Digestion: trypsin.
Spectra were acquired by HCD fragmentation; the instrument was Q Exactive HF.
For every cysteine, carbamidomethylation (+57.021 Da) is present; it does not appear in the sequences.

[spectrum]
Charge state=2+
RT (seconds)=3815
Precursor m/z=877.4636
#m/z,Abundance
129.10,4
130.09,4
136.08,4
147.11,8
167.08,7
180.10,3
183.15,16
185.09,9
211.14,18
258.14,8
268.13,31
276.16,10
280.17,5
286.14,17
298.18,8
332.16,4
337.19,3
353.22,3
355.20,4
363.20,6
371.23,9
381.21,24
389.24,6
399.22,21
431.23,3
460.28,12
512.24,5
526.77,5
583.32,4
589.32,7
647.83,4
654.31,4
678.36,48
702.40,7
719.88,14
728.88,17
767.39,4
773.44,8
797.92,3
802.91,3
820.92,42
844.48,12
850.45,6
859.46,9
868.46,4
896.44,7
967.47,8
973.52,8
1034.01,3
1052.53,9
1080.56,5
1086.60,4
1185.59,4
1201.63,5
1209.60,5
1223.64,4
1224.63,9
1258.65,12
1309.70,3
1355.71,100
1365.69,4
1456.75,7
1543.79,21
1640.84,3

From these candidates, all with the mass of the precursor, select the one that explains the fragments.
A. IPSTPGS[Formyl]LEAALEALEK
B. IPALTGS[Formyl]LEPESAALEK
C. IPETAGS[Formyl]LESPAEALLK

It's A: IPSTPGS[Formyl]LEAALEALEK. The matched b and y ions number 24 for A, 10 for B and 5 for C.

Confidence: high, 90%
Annotation:
ion	m/z
y1-H2O+	129.10
y1-NH3+	130.09
y1+	147.11
PS-H2O internal	167.08
a2+	183.15
PS internal	185.09
b2+	211.14
y2-H2O+	258.14
PST-H2O internal	268.13
y2+	276.16
b3-H2O+	280.17
PST internal	286.14
b3+	298.18
y3-H2O+	371.23
b4-H2O+	381.21
y3+	389.24
b4+	399.22
y4+	460.28
PGS[Formyl]LE internal	512.24
y5+	589.32
y13++	678.36
y6+	702.40
y14-H2O++	719.88
y14++	728.88
y7+	773.44
y16++	820.92
y8+	844.48
prec-H2O++	868.46
y9+	973.52
b11+	1052.53
y10+	1086.60
y11+	1201.63
y12+	1258.65
y13+	1355.71
b14+	1365.69
y14+	1456.75
y15+	1543.79
y16+	1640.84